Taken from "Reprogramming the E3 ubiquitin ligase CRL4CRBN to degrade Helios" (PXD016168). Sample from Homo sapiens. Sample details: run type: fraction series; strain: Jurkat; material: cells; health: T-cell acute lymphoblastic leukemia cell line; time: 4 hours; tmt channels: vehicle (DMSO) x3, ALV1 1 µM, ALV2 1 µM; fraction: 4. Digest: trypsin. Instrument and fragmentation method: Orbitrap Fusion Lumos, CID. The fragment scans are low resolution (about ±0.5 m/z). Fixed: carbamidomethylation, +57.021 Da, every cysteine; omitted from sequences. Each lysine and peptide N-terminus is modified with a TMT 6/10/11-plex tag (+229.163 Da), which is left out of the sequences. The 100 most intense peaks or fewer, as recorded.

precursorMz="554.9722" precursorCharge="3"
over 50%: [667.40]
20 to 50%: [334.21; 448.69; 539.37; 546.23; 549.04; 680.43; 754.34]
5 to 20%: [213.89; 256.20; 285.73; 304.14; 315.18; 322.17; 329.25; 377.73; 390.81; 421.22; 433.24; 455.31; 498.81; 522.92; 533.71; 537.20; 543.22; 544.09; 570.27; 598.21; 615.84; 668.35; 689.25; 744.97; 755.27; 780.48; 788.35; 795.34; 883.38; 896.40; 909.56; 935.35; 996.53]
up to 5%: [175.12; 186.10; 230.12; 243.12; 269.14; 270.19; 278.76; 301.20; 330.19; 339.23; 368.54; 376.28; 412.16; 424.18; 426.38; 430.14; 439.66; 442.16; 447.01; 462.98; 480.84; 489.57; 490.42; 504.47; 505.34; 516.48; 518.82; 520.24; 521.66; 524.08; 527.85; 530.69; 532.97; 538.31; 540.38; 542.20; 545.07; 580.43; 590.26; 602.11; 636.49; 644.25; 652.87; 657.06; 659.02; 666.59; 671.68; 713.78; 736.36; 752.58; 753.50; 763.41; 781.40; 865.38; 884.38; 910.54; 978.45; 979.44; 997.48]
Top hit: VPLQLESPHEER
Est. probability: 0.99
Modifications: only the fixed ones
Formula: C70[13C]4H120N19[15N]O23
Calculated monoisotopic mass: 1661.8940 Da
Error: +0.5 ppm
Intensity explained: 59%
Bonds covered: 9 of 11
Source protein: Diacylglycerol kinase eta (DGKH, Q86XP1)
Position in protein: 1069-1080
Species: Homo sapiens
Neutral mass: 1661.895 Da
Stretches of unproven order: Q4-L5, S7-P8
Labelled peaks:
y1+	175.12
b2++	213.89
y4++	285.73
a1+	301.20
y2+	304.14
b1+	329.25
y5++ or b4++	334.21
y6++	377.73
b5++	390.81
y3+	433.24
y7++	442.16
b6++	455.31
y8++ or b7++	498.81
b3+	539.37
b3+ M+1	540.38
precursor-H2O+++	549.04
y4+	570.27
b9++	615.84
b4+ or y5+	667.40
b10++	680.43
b11++	744.97
y6+	754.34
y6+ M+1	755.27
b5+	780.48
b5+ M+1	781.40
y7+	883.38
y7+ M+1	884.38
b6+	909.56
b6+ M+1	910.54
y8+ or b7+	996.53